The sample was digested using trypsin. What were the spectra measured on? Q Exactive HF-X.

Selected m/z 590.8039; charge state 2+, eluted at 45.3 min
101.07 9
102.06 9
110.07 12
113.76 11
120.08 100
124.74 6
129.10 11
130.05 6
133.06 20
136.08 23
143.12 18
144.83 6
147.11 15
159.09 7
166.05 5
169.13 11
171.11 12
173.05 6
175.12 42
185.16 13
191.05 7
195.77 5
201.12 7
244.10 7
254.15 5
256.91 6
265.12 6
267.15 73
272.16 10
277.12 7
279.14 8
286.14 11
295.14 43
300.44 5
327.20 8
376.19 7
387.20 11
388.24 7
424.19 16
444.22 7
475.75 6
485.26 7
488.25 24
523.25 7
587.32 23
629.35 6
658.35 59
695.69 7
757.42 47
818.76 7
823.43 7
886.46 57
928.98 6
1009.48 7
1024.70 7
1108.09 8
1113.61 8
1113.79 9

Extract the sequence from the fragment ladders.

Since the precursor at m/z 590.8039 has charge 2+, its neutral mass is 1179.593 Da.

Stepping through the y ions from the C-terminus, beginning from water plus a proton (19.018):
y1 175.12: +156.10 = R
y3 387.20: +212.08 = a gap that may be D + P (this step gives no order)
y4 488.25: +101.05 = T
y5 587.32: +99.07 = V
y6 658.35: +71.03 = A
y7 757.42: +99.07 = V
y8 886.46: +129.04 = E
End of the y ladder to MH+: 294.14 = perhaps F + F

We read the b series from the N-terminus, starting from a proton (1.007):
b2 295.14: +294.13 = perhaps F + F
b3 424.19: +129.05 = E
b4 523.25: +99.06 = V

So far the sequence reads [294.13 Da]EVAVT[212.08 Da]R, with masses in place of the unread parts.

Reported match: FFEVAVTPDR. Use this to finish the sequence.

FF weighs 294.137, for the gap of 294.13.
PD weighs 212.080, for the gap of 212.08.
The whole peptide comes to 1179.592 Da, against 1179.593 measured.

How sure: secure, 99%
Peak annotations: 175.12 -> y1 +R, 387.20 -> y3 +PD, 488.25 -> y4 +T, 587.32 -> y5 +V, 658.35 -> y6 +A, 757.42 -> y7 +V, 886.46 -> y8 +E, 295.14 -> b2 +FF, 424.19 -> b3 +E, 523.25 -> b4 +V, 267.15 -> a2, 143.12 -> int VA-CO, 171.11 -> int VA, 201.12 -> int VT, 254.15 -> int AVT-H2O, 272.16 -> int AVT, 277.12 -> int FE, 376.19 -> int FEV, 102.06 -> imm(E), 120.08 -> imm(F)